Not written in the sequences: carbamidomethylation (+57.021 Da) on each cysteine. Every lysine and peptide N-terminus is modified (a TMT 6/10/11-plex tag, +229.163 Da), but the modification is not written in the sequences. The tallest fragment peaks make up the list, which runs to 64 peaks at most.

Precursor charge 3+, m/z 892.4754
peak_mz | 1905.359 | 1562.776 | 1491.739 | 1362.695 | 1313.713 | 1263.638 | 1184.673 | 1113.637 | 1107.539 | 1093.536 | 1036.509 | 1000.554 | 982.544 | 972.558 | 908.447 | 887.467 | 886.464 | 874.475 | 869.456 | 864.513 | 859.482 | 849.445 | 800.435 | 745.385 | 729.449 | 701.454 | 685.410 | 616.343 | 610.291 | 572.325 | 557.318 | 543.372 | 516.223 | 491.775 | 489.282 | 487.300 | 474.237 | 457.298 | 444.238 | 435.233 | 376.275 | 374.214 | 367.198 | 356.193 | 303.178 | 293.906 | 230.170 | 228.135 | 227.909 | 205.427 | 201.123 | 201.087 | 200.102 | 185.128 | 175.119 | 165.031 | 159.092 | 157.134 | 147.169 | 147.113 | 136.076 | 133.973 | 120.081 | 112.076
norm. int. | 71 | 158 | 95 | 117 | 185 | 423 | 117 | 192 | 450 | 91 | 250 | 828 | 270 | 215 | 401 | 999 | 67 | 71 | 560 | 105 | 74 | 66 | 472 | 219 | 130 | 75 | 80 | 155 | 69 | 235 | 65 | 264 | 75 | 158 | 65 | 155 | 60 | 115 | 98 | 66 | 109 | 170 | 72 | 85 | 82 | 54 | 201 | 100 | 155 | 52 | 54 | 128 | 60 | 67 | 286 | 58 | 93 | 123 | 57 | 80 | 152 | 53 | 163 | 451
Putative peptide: NLDLDSIIAEVRAQYEEIAQR
Confidence in the match: very strong, 99%
Modified residues: only the fixed ones | Elemental formula: C113[13C]4H192N31[15N]O39 | Monoisotopic mass: 2674.4129 Da | Matched intensity: 72% | Cleavages seen: 19 of 20 | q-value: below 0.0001 | From protein: Keratin, type II cytoskeletal 4 (KRT4, P19013) | Residues: 301-321 | Protein's organism: Homo sapiens | Order taken from the database: N1-L2
Identified fragments: 136.076 [immonium Y]; 157.134 [internal IA-28]; 175.119 [y1]; 185.128 [internal IA]; 200.102 [internal AQ]; 201.087 [internal AE]; 201.123 [internal SI]; 230.170 [whole tag]; 303.178 [y2]; 374.214 [y3]; 457.298 [b2]; 487.300 [y4]; 572.325 [b3]; 616.343 [y5]; 685.410 [b4]; 745.385 [y6]; 800.435 [b5]; 869.456 [b6-18]; 886.464 [parent-18^3]; 887.467 [b6]; 908.447 [y7]; 972.558 [a7]; 982.544 [b7-18]; 1000.554 [b7]; 1036.509 [y8]; 1107.539 [y9]; 1113.637 [b8]; 1184.673 [b9]; 1263.638 [y10]; 1313.713 [b10]; 1362.695 [y11]; 1491.739 [y12]; 1562.776 [y13]

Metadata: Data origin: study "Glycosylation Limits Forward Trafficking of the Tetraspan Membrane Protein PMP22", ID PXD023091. Derived from Homo sapiens. Conditions of this sample: strain: HEK293; material: cell lysate; treatment: anti-myc co-immunoprecipitation (PMP22 bait); extract: anti-myc immunoprecipitate; method: TMT 6-plex, MudPIT LC-MS/MS. Proteins were proteolysed with trypsin. Fragmentation was carried out by HCD.